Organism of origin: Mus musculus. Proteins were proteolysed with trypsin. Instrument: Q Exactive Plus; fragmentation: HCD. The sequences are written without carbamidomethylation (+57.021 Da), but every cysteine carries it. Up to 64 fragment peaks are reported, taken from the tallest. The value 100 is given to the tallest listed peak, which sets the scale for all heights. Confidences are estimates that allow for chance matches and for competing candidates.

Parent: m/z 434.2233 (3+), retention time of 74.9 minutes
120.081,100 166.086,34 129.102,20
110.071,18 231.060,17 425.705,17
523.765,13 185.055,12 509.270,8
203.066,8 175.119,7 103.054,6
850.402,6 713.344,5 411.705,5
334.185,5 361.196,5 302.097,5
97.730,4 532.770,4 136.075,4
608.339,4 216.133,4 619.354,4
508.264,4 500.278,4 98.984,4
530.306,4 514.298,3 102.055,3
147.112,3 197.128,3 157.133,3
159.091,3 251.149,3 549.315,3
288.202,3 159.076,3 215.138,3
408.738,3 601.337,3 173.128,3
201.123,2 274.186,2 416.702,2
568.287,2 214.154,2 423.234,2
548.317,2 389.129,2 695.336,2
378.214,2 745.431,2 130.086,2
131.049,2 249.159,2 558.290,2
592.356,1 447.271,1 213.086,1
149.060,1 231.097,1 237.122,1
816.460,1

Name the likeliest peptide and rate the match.
DDASKPVHLTAF
Posterior probability: 99%

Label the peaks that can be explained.
immonium H = 110.071 | immonium F = 120.081 | internal AS = 159.076 | y1 = 166.086 | internal PV = 197.128 | a2 = 203.066 | internal LT = 215.138 | internal SK = 216.133 | b2 = 231.060 | y2 = 237.122 | internal HL = 251.149 | b3 = 302.097 | internal PVH = 334.185 | b4 = 389.129 | b8-H2O++ = 416.702 | internal HLTA = 423.234 | b8++ = 425.705 | internal PVHL = 447.271 | y9++ = 500.278 | b10-H2O++ = 523.765 | b10++ = 532.770 | internal PVHLT = 548.317 | b11++ = 568.287 | internal PVHLTA = 619.354 | b7-H2O = 695.336 | b7 = 713.344 | b8 = 850.402

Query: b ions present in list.
b2, b3, b4, b7, b8, b10 and b11.

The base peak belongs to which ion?
Peak at m/z 120.081, assigned immonium F: the immonium ion of phenylalanine.

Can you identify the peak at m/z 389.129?
Peak m/z 389.129 -> b4: the first 4 residues (DDAS), charge 1+.

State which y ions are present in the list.
y1, y2 and y9.